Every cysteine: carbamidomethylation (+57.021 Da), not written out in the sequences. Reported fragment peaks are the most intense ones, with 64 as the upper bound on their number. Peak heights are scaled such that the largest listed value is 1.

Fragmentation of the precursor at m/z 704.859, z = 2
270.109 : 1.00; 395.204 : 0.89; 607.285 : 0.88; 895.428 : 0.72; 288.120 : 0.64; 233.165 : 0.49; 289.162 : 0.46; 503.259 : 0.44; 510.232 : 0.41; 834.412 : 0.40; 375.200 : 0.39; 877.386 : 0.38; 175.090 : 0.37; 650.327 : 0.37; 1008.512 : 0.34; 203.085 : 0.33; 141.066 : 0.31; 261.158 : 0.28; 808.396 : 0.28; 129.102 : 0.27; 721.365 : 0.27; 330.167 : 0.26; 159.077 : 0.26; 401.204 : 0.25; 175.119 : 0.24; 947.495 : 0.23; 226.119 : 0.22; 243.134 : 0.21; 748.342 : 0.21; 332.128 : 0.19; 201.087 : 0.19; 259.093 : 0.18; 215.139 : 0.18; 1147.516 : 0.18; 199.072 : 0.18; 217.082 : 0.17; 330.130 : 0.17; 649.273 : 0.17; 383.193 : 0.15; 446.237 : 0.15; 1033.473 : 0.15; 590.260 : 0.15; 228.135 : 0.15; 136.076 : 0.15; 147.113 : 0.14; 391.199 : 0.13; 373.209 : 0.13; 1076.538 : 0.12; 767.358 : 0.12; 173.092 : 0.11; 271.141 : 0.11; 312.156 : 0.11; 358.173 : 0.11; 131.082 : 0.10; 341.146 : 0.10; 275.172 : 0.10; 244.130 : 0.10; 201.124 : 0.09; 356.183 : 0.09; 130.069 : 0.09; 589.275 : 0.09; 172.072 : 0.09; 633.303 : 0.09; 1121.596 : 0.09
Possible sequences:
  ASELLSSAFGANNK (99%)
Modifications: none
Theoretical neutral mass: 1407.6994 Da
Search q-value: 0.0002
Protein match: Hep/Hag repeat protein (HMPREF0397_2100, D5RFW5)
Residues: 130-143
Organism: Fusobacterium nucleatum
Precursor neutral mass: 1407.703 Da
What each peak is: 270.109 b3-H2O, 895.428 y9, 288.120 b3, 503.259 y5, 375.200 y3, 650.327 y6, 1008.512 y10, 141.066 b2-H2O, 261.158 y2, 808.396 y8, 129.102 y1-H2O, 721.365 y7, 330.167 internal-SEL, 159.077 b2, 401.204 b4, 383.193 b4-H2O, 446.237 y4, 147.113 y1, 373.209 a4, 312.156 internal-SEL-H2O, 358.173 y3-NH3, 131.082 a2, 244.130 y2-NH3, 633.303 y6-NH3, 1121.596 y11
Another precursor seems to contribute: FLNGVEVNMDNR, 2+, precursor 704.34. Ions: 175.119 y1, 289.162 y2, 649.273 y5, 748.342 y6, 877.386 y7, 1033.473 y9, 1147.516 y10

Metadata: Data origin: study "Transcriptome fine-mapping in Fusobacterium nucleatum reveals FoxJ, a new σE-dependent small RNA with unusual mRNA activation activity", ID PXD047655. Sample origin: Fusobacterium nucleatum subsp. nucleatum ATCC 23726. The sample: strain: ATCC 23726; material: cells; genome: NZ_CP028109.1. Digestion of the proteins employed trypsin. The mass spectrometer used was Orbitrap Fusion, with HCD as the fragmentation method.